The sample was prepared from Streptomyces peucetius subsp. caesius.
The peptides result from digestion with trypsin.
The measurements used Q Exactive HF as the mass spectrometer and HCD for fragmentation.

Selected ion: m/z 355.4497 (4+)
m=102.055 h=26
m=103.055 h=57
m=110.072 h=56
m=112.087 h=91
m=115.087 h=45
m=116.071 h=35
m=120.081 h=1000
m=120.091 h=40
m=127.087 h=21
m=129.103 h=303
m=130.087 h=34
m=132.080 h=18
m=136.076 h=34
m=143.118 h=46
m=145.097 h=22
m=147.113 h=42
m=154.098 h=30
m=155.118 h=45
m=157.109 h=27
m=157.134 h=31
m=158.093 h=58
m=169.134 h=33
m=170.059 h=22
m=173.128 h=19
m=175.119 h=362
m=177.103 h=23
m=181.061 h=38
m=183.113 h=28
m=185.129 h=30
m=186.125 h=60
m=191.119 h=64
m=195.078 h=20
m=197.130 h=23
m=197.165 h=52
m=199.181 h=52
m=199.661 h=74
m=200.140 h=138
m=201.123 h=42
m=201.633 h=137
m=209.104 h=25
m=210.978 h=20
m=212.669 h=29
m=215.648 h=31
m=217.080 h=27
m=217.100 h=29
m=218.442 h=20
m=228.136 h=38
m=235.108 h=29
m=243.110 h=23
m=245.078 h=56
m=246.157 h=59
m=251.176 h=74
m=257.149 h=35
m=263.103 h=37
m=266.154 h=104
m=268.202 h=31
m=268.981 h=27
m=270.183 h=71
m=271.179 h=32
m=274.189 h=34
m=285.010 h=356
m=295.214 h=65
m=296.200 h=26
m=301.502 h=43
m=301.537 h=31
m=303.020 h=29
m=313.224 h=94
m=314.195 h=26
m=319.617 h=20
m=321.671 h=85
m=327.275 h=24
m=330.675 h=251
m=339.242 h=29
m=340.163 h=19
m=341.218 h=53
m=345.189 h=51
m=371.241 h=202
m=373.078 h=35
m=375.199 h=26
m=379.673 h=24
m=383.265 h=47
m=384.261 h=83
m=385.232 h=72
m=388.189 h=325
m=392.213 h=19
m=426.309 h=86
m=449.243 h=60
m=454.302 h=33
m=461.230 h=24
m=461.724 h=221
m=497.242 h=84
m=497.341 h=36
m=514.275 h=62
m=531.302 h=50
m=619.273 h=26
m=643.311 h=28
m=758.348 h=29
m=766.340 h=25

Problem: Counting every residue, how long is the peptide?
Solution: A total of 12 residues.

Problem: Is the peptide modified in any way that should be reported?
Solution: The answer is no.

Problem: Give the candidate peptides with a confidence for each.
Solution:
1. AKIIAFDEEARR | 0.99

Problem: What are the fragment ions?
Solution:
* 175.119 = y1
* 201.633 = y3(2+)
* 531.302 = y4
* 266.154 = y4(2+)
* 330.675 = y5(2+)
* 388.189 = y6(2+)
* 461.724 = y7(2+)
* 497.242 = y8(2+)
* 200.140 = b2
* 313.224 = b3
* 426.309 = b4
* 497.341 = b5
* 157.109 = y1-H2O
* 158.093 = y1-NH3
* 314.195 = y2-NH3
* 385.232 = y3-NH3
* 514.275 = y4-NH3
* 257.149 = y4-H2O(2+)
* 643.311 = y5-NH3
* 321.671 = y5-H2O(2+)
* 758.348 = y6-NH3
* 379.673 = y6-NH3(2+)
* 183.113 = b2-NH3
* 295.214 = b3-H2O
* 296.200 = b3-NH3
* 157.134 = internal-IA-CO
* 185.129 = internal-IA
* 217.080 = internal-DE-CO
* 235.108 = internal-FD-CO
* 245.078 = internal-DE
* 263.103 = internal-FD
* 102.055 = immonium E
* 112.087 = immonium R-NH3
* 120.081 = immonium F

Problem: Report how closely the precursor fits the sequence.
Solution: The expected m/z is 355.4492, making the error +1.4 ppm.